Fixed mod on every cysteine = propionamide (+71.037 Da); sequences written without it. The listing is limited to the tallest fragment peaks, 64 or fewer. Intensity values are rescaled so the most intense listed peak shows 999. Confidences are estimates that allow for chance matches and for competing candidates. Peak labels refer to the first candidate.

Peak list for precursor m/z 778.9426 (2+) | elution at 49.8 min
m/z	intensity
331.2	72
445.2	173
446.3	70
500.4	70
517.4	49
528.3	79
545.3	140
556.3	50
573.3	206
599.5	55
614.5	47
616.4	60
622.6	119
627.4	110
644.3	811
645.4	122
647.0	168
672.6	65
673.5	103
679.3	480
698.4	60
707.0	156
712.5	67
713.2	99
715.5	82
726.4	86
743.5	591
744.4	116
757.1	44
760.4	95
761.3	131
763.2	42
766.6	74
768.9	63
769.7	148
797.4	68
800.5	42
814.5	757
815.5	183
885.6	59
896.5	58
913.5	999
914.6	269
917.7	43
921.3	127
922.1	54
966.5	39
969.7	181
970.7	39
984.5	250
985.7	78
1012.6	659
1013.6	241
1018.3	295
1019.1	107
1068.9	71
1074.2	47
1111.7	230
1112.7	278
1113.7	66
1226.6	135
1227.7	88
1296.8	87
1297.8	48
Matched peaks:
913.5 y9
644.3 y6 or b6
814.5 y8
1012.6 y10
743.5 y7
1112.7 b11
914.6 y9 13C
984.5 b10
1013.6 y10 13C
1111.7 y11
573.3 y5
815.5 y8 13C
445.2 y4
545.3 b5
1226.6 b12
744.4 y7 13C
627.4 b6-NH3
1227.7 b12 13C
1296.8 y13
726.4 b7-NH3
715.5 a7
528.3 b5-NH3
985.7 b10 13C
331.2 y3
1113.7 b11 13C
616.4 a6
885.6 a9
517.4 a5
1297.8 y13 13C
966.5 b10-H2O
Possible sequences:
1. LFGQVVVAVAQNPSK	99%
Monoisotopic mass: 1555.8722 Da
Intensity explained: 67%

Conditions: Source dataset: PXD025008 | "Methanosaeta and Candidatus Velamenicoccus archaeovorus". Experimental condition: run type: fraction series; organism: Methanosaeta and Candidatus Velamenicoccus archaeovorus (enrichment culture); material: cells; medium: methanogenic medium with limonene as carbon source; fraction: gel slice 10. Proteins were proteolysed with trypsin. How were the spectra acquired? On LTQ Orbitrap Velos, using CID. Fragment masses are of low resolution, good to about 0.5 m/z.